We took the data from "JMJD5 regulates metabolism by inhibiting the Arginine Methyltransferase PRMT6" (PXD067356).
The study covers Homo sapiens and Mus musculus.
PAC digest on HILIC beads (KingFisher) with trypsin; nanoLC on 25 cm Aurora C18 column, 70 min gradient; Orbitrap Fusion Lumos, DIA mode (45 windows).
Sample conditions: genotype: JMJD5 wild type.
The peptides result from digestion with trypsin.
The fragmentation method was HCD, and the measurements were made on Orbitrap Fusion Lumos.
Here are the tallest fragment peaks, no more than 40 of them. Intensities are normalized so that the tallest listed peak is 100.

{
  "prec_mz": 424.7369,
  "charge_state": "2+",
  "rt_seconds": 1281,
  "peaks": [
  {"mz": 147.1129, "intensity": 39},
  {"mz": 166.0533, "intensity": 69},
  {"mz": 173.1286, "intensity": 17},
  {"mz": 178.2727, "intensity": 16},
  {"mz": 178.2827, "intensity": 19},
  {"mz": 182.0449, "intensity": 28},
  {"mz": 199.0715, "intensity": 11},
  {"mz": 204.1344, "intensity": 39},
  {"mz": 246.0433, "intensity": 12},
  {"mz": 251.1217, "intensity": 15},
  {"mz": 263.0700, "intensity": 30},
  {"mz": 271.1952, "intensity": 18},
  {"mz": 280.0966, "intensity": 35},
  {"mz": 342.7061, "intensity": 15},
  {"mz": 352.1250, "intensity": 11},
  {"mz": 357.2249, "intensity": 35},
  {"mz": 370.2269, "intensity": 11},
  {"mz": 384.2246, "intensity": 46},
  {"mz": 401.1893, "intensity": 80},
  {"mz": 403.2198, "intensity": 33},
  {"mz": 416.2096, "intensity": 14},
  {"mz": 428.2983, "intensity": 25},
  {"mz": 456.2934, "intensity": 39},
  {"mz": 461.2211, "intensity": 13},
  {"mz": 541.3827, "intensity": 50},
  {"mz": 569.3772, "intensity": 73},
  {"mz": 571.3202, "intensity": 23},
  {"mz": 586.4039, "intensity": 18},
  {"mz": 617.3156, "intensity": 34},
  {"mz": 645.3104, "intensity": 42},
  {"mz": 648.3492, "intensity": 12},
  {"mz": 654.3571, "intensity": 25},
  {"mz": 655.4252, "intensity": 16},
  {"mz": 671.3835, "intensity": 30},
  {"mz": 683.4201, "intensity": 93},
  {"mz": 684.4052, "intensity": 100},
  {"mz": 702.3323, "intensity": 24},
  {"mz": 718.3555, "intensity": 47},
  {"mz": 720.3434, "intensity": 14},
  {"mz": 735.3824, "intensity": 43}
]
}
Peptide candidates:
1. LSRVINM[Oxidation] - very high, 99%
Mods: oxidation on M7; Molecular formula: C35H65N11O11S; Calculated monoisotopic mass: 847.4586 Da; Share of listed intensity explained: 47%; Cleavages seen: 6 of 6; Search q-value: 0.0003; Order not fixed by the main ion series: none
Peak identities: 166.0533 -> y(1) +M[Oxidation], 280.0966 -> y(2) +N, 648.3492 -> y(5) +RVI, 735.3824 -> y(6) +S, 357.2249 -> b(3) +LSR, 456.2934 -> b(4) +V, 569.3772 -> b(5) +I, 683.4201 -> b(6) +N, 263.0700 -> y(2)-NH3, 671.3835 -> y(6)-CH4SO, 718.3555 -> y(6)-NH3, 173.1286 -> a(2), 428.2983 -> a(4), 541.3827 -> a(5), 655.4252 -> a(6)